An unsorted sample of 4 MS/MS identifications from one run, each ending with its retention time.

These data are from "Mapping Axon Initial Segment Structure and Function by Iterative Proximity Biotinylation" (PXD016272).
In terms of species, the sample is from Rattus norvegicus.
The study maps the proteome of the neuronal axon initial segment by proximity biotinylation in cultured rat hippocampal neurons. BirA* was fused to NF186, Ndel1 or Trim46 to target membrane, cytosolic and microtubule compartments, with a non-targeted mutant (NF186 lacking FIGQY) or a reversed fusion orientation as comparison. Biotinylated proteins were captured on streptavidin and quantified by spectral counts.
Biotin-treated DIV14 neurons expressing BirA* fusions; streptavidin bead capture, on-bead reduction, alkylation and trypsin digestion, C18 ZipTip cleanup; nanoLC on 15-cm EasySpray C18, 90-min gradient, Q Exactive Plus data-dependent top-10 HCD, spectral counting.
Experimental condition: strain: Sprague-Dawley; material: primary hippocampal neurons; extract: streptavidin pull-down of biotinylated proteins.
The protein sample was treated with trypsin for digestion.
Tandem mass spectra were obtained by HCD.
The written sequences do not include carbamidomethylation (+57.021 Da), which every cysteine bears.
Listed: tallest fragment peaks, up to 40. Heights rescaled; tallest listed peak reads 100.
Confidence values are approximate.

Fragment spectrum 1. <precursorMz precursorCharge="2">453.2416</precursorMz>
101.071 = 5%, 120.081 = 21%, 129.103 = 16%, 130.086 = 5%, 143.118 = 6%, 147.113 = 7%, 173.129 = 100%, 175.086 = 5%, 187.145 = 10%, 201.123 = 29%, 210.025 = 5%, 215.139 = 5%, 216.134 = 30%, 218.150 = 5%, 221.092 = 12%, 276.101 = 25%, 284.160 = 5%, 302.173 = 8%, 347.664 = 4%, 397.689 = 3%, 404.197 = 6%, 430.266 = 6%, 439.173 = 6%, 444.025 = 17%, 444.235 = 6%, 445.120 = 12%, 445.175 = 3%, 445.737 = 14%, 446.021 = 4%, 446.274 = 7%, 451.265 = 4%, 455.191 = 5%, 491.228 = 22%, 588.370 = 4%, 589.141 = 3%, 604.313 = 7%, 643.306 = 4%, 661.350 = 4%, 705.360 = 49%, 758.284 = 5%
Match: TVTISKPC [0.99]
Fragment annotation: 173.129 a2, 705.360 y6, 216.134 int SK, 201.123 b2, 276.101 y2, 491.228 y4, 187.145 int TI-CO, 302.173 b3, 604.313 y5, 444.235 precursor-H2O(2+), 430.266 int TISK, 404.197 y3, 215.139 int TI, 284.160 b3-H2O
Recorded at 33.5 min

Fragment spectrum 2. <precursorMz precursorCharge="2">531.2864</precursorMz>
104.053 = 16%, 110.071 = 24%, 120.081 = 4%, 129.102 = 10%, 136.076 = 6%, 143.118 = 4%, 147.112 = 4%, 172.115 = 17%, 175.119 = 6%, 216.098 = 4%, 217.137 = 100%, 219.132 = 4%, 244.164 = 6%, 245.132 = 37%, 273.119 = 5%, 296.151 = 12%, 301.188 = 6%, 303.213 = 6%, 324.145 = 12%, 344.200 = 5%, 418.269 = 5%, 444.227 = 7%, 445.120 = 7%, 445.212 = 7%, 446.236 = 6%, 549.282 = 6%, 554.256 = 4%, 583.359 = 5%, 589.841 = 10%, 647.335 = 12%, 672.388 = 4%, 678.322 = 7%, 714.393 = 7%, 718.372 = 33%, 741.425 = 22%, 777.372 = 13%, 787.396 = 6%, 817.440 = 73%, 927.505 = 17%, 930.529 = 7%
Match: MIVANDATVK [0.99]
Fragment annotation: 217.137 a2, 817.440 y8, 245.132 b2, 718.372 y7, 104.053 Imm-M, 647.335 y6, 129.102 y1-H2O, 930.529 y9, 418.269 y4, 344.200 b3, 147.112 y1
Recorded at 40.2 min

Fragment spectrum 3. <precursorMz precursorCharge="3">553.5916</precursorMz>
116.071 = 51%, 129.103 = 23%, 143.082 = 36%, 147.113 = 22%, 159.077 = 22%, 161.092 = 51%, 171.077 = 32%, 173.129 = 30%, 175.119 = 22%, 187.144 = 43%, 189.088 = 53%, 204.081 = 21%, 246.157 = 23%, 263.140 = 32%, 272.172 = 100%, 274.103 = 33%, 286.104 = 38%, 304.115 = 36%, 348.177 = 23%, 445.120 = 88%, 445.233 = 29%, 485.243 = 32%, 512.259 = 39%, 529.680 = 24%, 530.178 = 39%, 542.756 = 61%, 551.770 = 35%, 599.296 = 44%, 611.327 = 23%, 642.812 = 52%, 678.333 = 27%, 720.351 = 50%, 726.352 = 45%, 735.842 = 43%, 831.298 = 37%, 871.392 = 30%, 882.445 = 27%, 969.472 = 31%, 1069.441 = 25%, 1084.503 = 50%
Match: STDASLDSGVDVHEAR [0.99]
Fragment annotation: 542.756 y10(2+), 189.088 b2, 642.812 y12(2+), 161.092 a2, 1084.503 y10, 726.352 y6, 599.296 y11(2+), 735.842 y14(2+), 512.259 y4, 286.104 b3-H2O, 304.115 b3, 274.103 int DAS, 485.243 y9(2+), 171.077 b2-H2O, 969.472 y9, 678.333 y13(2+), 882.445 y8, 611.327 y5, 246.157 y2, 159.077 int AS, 175.119 y1
Recorded at 41.3 min

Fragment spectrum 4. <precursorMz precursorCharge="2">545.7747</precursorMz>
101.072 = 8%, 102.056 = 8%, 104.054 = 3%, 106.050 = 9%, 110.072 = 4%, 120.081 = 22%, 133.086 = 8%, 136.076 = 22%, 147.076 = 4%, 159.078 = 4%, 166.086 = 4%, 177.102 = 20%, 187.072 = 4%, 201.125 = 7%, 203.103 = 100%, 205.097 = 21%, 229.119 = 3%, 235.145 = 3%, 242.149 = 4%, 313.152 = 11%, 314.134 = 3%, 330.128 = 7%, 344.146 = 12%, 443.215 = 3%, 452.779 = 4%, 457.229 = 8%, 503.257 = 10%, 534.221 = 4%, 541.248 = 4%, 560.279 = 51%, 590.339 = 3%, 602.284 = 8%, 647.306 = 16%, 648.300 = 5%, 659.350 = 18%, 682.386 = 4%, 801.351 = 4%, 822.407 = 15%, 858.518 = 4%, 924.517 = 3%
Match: GFVDDIIQPS [0.99]
Fragment annotation: 203.103 y2, 120.081 Imm-F, 205.097 b2, 177.102 a2, 647.306 b6, 344.146 int DDI, 313.152 y3-H2O, 106.050 y1, 457.229 int DDII, 101.072 Imm-Q, 330.128 int VDD, 201.125 int DI-CO, 534.221 b5, 242.149 int IQ, 443.215 int VDDI, 314.134 y3-NH3, 229.119 int DI
Recorded at 72.9 min